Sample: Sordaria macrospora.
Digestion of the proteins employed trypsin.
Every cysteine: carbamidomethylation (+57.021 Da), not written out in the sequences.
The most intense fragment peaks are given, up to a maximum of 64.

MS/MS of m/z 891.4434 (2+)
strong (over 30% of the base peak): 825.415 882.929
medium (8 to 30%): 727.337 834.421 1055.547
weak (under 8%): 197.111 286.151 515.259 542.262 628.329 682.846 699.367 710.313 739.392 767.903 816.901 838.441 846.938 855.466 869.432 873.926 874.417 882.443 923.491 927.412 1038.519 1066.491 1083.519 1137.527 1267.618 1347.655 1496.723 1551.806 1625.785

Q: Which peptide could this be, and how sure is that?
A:
1) RETQPDAERAPLLGDN (confidence 99%)

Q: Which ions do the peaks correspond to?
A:
286.151 b(2)
515.259 b(4)
542.262 b(9)++
628.329 y(6)
682.846 b(12)++
699.367 y(7)
710.313 b(6)-NH3
727.337 b(6)
739.392 b(13)++
767.903 b(14)++
816.901 b(15)-NH3++
825.415 b(15)++
838.441 y(8)-NH3
855.466 y(8)
882.443 prec-H2O++
882.929 prec-NH3++
927.412 b(8)
1038.519 y(10)-NH3
1055.547 y(10)
1066.491 b(9)-NH3
1083.519 b(9)
1137.527 b(10)-NH3
1267.618 y(12)
1347.655 b(12)-NH3
1496.723 y(14)
1625.785 y(15)

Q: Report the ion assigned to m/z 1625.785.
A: For m/z 1625.785, the assignment is y(15): the last 15 residues (ETQPDAERAPLLGDN), charge 1+.

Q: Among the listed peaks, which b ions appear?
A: b2, b4, b6, b8, b9, b12, b13, b14 and b15.